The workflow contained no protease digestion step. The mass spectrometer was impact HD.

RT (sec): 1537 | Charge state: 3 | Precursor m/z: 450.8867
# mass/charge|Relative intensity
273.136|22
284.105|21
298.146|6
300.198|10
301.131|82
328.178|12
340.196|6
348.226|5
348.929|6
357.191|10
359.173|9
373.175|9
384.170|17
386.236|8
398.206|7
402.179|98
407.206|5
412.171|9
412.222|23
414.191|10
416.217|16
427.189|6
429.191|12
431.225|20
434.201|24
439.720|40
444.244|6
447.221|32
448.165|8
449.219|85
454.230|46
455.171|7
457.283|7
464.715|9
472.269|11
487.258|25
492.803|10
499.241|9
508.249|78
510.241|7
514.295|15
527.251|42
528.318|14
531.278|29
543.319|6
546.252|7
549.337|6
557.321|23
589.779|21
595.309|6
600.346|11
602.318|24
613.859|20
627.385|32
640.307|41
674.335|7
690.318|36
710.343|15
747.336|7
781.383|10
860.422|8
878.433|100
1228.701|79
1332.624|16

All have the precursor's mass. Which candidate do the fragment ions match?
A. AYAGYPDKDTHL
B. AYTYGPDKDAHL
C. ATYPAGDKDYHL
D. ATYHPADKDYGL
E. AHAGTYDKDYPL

D, i.e. ATYHPADKDYGL.

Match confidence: 0.99
Peak identities: 384.170 (TYH-H2O internal) | 402.179 (TYH internal) | 412.222 (PADK internal) | 434.201 (b8-NH3++) | 439.720 (y8++) | 499.241 (y9-H2O++) | 508.249 (y9++) | 527.251 (PADKD internal) | 589.779 (y10++) | 595.309 (y5) | 640.307 (y11++) | 690.318 (PADKDY internal) | 710.343 (y6) | 781.383 (y7) | 860.422 (y8-H2O) | 878.433 (y8)